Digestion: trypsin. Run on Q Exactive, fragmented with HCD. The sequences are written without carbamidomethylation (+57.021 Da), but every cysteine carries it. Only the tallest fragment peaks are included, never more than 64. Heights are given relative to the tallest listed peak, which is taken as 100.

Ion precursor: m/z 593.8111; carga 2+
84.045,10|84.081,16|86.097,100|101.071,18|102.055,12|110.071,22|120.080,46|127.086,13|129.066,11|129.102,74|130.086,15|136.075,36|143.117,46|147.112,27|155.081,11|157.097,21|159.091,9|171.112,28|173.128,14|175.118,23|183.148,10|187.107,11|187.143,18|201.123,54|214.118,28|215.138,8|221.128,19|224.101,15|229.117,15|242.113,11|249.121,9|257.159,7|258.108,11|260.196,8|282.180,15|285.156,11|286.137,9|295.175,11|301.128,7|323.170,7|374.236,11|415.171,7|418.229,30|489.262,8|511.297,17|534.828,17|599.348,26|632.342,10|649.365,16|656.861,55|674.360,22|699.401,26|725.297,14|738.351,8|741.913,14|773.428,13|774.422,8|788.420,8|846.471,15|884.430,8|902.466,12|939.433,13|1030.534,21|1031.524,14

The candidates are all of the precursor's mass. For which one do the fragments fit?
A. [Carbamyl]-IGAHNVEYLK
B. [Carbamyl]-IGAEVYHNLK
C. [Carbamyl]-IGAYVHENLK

[Carbamyl]-IGAEVYHNLK, option B. b and y ions matched to peaks: 7 for A, 11 for B and 8 for C.

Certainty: 85%
Ion assignments: y(1)+ (147.112) | y(2)+ (260.196) | y(3)+ (374.236) | y(4)+ (511.297) | y(5)+ (674.360) | y(6)+ (773.428) | y(7)+ (902.466) | y(9)+ (1030.534) | b(1)+ (157.097) | b(2)+ (214.118) | b(3)+ (285.156) | y(1)-NH3+ (130.086) | a(1)+ (129.102) | a(3)+ (257.159) | int GAE (258.108) | int YHN (415.171) | imm. E-H2O (84.045) | imm. K-NH3 (84.081) | imm. L/I (86.097) | imm. E (102.055) | imm. H (110.071) | imm. Y (136.075)